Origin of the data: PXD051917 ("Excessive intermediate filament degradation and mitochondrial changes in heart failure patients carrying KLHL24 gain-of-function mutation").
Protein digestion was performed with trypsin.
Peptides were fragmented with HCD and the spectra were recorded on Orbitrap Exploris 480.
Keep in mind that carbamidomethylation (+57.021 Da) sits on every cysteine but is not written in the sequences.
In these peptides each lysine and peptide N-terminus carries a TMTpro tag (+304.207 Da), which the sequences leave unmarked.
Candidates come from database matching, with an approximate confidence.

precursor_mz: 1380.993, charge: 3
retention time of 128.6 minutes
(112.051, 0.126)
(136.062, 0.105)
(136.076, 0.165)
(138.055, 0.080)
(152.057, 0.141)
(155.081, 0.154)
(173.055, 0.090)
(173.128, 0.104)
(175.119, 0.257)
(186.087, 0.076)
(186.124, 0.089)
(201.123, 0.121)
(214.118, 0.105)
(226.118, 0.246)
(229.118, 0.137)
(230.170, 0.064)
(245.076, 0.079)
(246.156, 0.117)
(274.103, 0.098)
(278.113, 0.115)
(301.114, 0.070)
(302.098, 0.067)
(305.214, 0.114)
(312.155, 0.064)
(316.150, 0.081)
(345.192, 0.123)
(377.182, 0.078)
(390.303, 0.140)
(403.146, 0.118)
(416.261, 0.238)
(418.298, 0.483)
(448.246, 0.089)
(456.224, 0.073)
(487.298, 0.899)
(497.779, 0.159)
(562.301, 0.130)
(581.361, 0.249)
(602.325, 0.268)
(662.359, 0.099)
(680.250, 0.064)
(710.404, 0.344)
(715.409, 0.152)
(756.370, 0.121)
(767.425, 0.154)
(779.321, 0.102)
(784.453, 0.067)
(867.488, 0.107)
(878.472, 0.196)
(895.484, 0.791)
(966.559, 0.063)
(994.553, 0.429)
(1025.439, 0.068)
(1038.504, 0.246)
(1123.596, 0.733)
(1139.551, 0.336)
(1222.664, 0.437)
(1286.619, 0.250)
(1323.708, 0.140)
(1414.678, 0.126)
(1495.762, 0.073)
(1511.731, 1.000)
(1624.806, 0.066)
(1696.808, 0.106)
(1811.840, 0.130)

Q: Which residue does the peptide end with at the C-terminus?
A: R, that is, arginine.

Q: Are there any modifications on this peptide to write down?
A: No, nothing to report.

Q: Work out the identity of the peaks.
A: 175.119 is y1 +R | 246.156 is y2 +A | 416.261 is y4 +GL | 487.298 is y5 +A | 602.325 is y6 +D | 715.409 is y7 +L | 878.472 is y8 +Y | 1038.504 is y9 +C | 1139.551 is y10 +T | 1286.619 is y11 +F | 1414.678 is y13 +GA | 1511.731 is y14 +P | 756.370 is y14^2 | 1696.808 is y16 +GQ | 1811.840 is y17 +D | 418.298 is b1 +I | 581.361 is b2 +Y | 710.404 is b3 +E | 767.425 is b4 +G | 895.484 is b5 +Q | 994.553 is b6 +V | 1123.596 is b7 +E | 1222.664 is b8 +V | 1323.708 is b9 +T | 1495.762 is b11 +GD | 1624.806 is b12 +E | 390.303 is a1 | 867.488 is a5 | 966.559 is a6 | 155.081 is int(PG) | 173.055 is int(GD) | 173.128 is int(VT-CO) | 186.087 is int(GQ) | 186.124 is int(NV-CO) | 201.123 is int(VT) | 214.118 is int(NV) | 226.118 is int(QP) | 229.118 is int(VE) | 245.076 is int(DE) | 274.103 is int(TGD) | 278.113 is int(YN) | 301.114 is int(DGQ) | 302.098 is int(GDE) | 316.150 is int(VES) | 377.182 is int(YNV) | 403.146 is int(TGDE) | 136.076 is immonium Y | 305.214 is cleaved tag

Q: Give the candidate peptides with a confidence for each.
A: IYEGQVEVTGDEYNVESIDGQPGAFTCYLDAGLAR [high, 99%]

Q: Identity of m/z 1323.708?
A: m/z 1323.708 is assigned as b9, that is, the first 9 residues (IYEGQVEVT), charge 1+.

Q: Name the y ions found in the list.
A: y1, y2, y4, y5, y6, y7, y8, y9, y10, y11, y13, y14, y16 and y17.

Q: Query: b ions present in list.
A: b1, b2, b3, b4, b5, b6, b7, b8, b9, b11 and b12.

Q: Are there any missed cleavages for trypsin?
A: No missed cleavages.